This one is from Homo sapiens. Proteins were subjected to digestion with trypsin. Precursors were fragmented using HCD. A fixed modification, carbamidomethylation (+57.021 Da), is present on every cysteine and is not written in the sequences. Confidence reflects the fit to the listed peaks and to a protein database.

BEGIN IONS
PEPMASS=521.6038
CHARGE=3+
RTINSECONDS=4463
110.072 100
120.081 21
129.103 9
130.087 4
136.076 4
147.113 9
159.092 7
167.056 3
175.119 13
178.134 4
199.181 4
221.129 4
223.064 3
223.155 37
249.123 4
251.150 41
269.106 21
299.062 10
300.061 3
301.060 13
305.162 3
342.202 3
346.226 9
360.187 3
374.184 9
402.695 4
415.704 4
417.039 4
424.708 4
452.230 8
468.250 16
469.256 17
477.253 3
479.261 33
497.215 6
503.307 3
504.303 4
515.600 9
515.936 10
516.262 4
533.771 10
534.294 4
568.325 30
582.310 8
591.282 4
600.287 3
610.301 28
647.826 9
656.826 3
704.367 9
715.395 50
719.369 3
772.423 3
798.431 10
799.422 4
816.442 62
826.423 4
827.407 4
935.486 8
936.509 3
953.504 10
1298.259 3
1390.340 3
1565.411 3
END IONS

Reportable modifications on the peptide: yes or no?
No reportable modification.

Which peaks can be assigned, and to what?
- 175.12: y1
- 469.26: y3
- 568.33: y4
- 715.40: y5
- 816.44: y6
- 953.50: y7
- 477.25: y7^2+
- 600.29: y9^2+
- 656.83: y10^2+
- 251.15: b2
- 479.26: b4
- 610.30: b5
- 374.18: b6^2+
- 424.71: b7^2+
- 305.16: y2-NH3
- 452.23: y3-NH3
- 798.43: y6-H2O
- 935.49: y7-H2O
- 468.25: y7-H2O^2+
- 533.77: y8-H2O^2+
- 591.28: y9-H2O^2+
- 647.83: y10-H2O^2+
- 704.37: y11-H2O^2+
- 346.23: b3-H2O
- 415.70: b7-H2O^2+
- 223.16: a2
- 582.31: a5
- 515.60: prec-H2O^3+
- 221.13: internal TF-CO
- 249.12: internal TF
- 269.11: internal MH
- 342.20: internal LLD
- 497.22: internal LDMH
- 110.07: imm(H)
- 120.08: imm(F)
- 515.94: prec-H2O^3+ M+1

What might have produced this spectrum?
HLLDMHTFVFFR
Confidence in the match: 99%

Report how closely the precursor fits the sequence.
The theoretical m/z is 521.6027, which gives an error of +2.0 ppm.

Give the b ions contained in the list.
b2, b4, b5, b6 and b7.